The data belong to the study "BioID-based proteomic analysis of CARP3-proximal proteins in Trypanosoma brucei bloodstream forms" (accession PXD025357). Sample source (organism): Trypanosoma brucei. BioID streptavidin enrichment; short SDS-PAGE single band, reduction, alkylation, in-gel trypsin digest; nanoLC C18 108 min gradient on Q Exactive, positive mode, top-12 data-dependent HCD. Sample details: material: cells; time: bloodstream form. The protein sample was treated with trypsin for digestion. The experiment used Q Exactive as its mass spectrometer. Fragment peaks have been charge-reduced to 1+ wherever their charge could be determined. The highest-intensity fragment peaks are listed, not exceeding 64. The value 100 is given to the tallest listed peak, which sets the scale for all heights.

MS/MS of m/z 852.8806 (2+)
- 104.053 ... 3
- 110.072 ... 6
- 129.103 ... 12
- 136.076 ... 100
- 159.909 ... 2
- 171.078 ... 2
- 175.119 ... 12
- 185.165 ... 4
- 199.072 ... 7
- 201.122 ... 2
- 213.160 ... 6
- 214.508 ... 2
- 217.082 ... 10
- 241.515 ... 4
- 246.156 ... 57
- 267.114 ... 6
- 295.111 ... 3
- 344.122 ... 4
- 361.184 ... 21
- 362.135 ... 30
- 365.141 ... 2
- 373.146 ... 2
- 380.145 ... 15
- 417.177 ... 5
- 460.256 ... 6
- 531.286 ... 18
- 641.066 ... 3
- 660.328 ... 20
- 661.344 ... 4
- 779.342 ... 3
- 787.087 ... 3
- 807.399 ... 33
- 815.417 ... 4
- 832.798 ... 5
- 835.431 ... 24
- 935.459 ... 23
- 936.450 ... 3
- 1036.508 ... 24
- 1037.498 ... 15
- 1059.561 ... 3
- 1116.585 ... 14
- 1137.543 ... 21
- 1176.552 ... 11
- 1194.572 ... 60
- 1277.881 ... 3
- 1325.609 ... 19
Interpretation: ESYMGTTQFEAVDAR (firm)
Mods: none
Formula: C72H109N19O27S
Theoretical neutral mass: 1703.7461 Da
Share of listed intensity explained: 79%
Bond coverage: 13 of 14
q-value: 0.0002
Protein's organism: Trypanosoma brucei
Measured neutral mass: 1703.747 Da
Order not fixed by the main ion series: E1-S2
Identified fragments: 136.076 immonium Y, 1194.572 y11, 246.156 y2, 807.399 y7, 362.135 b3-18, 1036.508 y9, 935.459 y8, 1137.543 y10, 361.184 y3, 660.328 y6, 1325.609 y12, 531.286 y5, 380.145 b3, 175.119 y1, 1176.552 y11-18, 217.082 b2, 199.072 b2-18, 267.114 int. YM-28, 460.256 y4, 104.053 immonium M, 295.111 int. YM, 779.342 y14-18^2